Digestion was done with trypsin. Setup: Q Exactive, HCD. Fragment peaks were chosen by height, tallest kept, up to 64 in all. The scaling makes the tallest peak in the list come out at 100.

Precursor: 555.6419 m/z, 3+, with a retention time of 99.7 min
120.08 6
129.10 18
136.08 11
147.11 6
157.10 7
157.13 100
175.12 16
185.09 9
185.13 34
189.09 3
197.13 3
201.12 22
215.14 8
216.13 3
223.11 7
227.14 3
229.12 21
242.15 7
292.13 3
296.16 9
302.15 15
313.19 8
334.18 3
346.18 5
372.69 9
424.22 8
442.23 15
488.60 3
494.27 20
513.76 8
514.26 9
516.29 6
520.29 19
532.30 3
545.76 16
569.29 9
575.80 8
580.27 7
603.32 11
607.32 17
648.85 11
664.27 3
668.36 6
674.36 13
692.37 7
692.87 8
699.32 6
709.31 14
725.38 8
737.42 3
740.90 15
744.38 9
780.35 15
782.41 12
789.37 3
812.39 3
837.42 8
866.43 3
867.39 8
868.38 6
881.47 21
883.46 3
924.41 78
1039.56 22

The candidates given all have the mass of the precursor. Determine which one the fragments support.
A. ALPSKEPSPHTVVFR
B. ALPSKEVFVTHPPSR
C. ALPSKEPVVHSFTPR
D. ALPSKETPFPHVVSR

C, peptide ALPSKEPVVHSFTPR.

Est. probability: 0.99
Explained peaks:
mz,ion
175.12,y1+
520.29,y4+
607.32,y5+
744.38,y6+
372.69,y6++
1039.56,y9+
648.85,y11++
692.37,y12++
740.90,y13++
494.27,y13+++
185.13,b2+
575.80,y10-H2O++
157.13,a2+
313.19,int. PSK
442.23,int. PSKE
120.08,Imm-F
692.87,y12++ M+1